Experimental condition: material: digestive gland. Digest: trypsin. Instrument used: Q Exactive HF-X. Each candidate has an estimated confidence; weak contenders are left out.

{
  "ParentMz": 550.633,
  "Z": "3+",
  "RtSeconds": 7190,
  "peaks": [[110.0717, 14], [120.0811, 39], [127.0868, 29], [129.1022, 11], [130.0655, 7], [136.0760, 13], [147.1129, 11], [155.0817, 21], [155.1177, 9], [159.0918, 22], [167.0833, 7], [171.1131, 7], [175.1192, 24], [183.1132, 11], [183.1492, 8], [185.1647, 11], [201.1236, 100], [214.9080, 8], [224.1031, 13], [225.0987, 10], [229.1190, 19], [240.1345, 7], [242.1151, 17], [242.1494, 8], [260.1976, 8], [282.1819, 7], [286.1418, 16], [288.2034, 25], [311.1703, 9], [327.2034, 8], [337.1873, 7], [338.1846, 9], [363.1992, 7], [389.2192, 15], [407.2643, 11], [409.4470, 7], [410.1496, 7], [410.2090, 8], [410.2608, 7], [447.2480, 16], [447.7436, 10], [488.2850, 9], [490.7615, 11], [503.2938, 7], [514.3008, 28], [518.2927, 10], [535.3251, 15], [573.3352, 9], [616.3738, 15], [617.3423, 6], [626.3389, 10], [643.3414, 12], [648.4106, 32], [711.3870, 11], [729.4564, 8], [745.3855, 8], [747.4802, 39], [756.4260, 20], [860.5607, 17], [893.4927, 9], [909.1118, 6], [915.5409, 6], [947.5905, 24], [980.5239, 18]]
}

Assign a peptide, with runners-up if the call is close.
1) DLGLSALSHIEPEIR, probability 99%

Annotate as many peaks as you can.
H immonium = 110.0717, y1 = 175.1192, a2 = 201.1236, b2 = 229.1190, b3 = 286.1418, y2 = 288.2034, int. LSH = 338.1846, y7(2+) = 447.2480, b9(2+) = 447.7436, y8(2+) = 490.7615, y4 = 514.3008, y11-H2O(2+) = 617.3423, y11(2+) = 626.3389, y5 = 643.3414, y13(2+) = 711.3870, y6 = 756.4260, y7 = 893.4927, y8 = 980.5239

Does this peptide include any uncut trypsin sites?
None.

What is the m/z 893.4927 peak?
mz=893.4927; ion=y7; description=the last 7 residues (HIEPEIR), charge 1+